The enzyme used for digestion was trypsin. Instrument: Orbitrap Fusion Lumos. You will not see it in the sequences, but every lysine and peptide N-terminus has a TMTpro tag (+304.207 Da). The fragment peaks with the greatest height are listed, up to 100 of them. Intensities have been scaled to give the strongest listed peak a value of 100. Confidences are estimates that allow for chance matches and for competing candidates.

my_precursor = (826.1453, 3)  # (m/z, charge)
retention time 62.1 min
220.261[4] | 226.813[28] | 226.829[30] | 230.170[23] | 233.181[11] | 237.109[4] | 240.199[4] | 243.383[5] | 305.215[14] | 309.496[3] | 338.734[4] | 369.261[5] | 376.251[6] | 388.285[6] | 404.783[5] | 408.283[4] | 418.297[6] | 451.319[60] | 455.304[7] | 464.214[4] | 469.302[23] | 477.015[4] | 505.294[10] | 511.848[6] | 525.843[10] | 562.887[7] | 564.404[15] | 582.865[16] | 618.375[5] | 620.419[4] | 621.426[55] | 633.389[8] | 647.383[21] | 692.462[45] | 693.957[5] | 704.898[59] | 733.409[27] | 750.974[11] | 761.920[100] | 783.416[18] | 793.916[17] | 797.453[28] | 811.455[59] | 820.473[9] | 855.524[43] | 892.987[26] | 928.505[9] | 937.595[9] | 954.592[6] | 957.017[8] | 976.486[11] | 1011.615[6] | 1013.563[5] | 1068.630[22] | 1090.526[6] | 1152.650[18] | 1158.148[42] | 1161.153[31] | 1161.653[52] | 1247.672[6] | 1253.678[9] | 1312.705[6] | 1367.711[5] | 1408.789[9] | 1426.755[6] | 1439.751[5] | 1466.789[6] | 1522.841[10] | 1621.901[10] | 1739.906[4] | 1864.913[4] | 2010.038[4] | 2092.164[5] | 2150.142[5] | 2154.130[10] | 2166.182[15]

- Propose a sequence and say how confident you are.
  1. KAEINEN(deam)GGVYAGLK (99%)

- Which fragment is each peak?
  y1+ at 451.319, y2+ at 564.404, y3+ at 621.426, y4+ at 692.462, y5+ at 855.524, y6+ at 954.592, y7+ at 1011.615, y8+ at 1068.630, y10+ at 1312.705, y11+ at 1426.755, y14+ at 1739.906, b1++ at 369.261, b2++ at 404.783, b3+ at 937.595, b3++ at 469.302, b4++ at 525.843, b5++ at 582.865, b6++ at 647.383, b7+ at 1408.789, b7++ at 704.898, b8++ at 733.409, b9+ at 1522.841, b9++ at 761.920, b10+ at 1621.901, b10++ at 811.455, b11++ at 892.987, b12++ at 928.505, b13++ at 957.017, b14++ at 1013.563, prec-NH3+++ at 820.473, intact tag at 305.215

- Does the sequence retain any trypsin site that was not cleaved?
  Uncut after K1; total 1.

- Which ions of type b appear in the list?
  b1, b2, b3, b4, b5, b6, b7, b8, b9, b10, b11, b12, b13 and b14.